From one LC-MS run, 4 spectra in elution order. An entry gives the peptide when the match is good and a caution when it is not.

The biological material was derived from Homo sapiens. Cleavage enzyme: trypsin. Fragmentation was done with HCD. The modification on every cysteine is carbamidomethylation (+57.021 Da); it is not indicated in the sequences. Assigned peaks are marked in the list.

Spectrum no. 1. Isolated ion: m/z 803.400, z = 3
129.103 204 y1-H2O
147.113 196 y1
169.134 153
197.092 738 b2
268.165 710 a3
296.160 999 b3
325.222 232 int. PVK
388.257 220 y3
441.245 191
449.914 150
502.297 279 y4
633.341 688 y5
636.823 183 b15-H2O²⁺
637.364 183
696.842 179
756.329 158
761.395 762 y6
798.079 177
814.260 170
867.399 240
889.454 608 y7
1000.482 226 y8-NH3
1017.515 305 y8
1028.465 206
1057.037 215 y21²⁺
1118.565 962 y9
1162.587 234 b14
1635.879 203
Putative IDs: {"(+42.01)-GPVKPTGGPGGGGTQTQQQMNQLK": 0.90}
Modifications: acetylation on the N-terminus
Calculated mass: 2407.1914 Da
Explained intensity: 79%

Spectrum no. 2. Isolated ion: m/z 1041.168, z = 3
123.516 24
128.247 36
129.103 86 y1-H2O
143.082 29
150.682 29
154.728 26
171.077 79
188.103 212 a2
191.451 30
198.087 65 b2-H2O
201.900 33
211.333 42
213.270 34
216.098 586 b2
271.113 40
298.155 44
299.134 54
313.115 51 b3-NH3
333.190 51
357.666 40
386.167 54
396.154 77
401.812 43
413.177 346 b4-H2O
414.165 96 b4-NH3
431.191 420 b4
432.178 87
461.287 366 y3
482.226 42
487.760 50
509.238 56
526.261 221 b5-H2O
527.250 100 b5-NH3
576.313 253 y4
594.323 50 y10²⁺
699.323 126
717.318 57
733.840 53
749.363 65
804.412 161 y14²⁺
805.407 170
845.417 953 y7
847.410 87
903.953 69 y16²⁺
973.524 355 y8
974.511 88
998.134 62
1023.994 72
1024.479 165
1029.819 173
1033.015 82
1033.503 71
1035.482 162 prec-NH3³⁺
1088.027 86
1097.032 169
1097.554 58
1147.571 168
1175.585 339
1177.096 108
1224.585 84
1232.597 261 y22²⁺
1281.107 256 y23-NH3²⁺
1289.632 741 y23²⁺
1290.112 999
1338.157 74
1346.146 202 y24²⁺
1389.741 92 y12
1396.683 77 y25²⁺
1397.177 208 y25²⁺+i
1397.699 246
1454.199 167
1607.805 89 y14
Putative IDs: {"NTNTINN(+0.98)GTQQQAQSMTTTIKPGDDWKK": 0.25, "NTNTINNGTQQQ(+0.98)AQSMTTTIKPGDDWKK": 0.25, "NTNTINNGTQQ(+0.98)QAQSMTTTIKPGDDWKK": 0.20, "NTNTINNGTQ(+0.98)QQAQSMTTTIKPGDDWKK": 0.20, "other": 0.10}

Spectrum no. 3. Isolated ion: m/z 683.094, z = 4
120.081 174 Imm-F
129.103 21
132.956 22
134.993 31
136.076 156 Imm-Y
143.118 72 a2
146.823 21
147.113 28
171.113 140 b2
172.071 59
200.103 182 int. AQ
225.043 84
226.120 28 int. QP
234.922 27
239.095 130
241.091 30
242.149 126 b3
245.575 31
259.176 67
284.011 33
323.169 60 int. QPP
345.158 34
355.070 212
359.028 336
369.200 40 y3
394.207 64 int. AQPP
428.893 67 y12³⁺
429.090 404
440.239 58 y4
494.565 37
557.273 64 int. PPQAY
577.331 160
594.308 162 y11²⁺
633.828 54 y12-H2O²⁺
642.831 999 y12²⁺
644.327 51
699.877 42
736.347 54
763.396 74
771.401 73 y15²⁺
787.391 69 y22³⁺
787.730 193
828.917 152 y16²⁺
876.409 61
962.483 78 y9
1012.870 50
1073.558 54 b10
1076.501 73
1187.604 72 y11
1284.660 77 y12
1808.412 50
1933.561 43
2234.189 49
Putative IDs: {"GLAQPPQAYFN(+0.98)GSLPPQTVGHQAHGR": 0.90}
Modifications: deamidation on N11
Calculated mass: 2728.3470 Da
Explained intensity: 55%

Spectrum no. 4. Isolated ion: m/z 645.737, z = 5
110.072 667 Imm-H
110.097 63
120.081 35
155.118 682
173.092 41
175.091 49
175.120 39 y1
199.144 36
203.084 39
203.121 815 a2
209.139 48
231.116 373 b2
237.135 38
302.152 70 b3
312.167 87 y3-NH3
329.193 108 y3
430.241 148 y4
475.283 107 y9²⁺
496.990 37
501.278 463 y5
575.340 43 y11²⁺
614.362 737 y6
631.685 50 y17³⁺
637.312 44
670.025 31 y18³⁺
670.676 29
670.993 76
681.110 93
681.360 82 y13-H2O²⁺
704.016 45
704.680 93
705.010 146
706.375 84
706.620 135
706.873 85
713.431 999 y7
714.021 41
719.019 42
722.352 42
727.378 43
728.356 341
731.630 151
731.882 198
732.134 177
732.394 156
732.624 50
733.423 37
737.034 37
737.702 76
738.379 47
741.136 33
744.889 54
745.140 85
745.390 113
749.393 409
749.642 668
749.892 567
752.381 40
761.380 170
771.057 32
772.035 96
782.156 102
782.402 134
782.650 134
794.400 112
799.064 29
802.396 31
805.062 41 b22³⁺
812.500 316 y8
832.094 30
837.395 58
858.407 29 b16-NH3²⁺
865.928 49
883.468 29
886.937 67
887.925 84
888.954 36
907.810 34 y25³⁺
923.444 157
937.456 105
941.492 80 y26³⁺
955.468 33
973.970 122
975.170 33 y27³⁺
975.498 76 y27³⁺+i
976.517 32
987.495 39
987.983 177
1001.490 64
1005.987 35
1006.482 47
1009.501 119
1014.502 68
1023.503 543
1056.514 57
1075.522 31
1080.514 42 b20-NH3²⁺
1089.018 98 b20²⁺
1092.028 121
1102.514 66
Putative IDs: {"VMATTGGTNLRDDIMRLDDTVHVVIATPGR": 0.99}
Modifications: none
Calculated mass: 3223.6442 Da
Explained intensity: 40%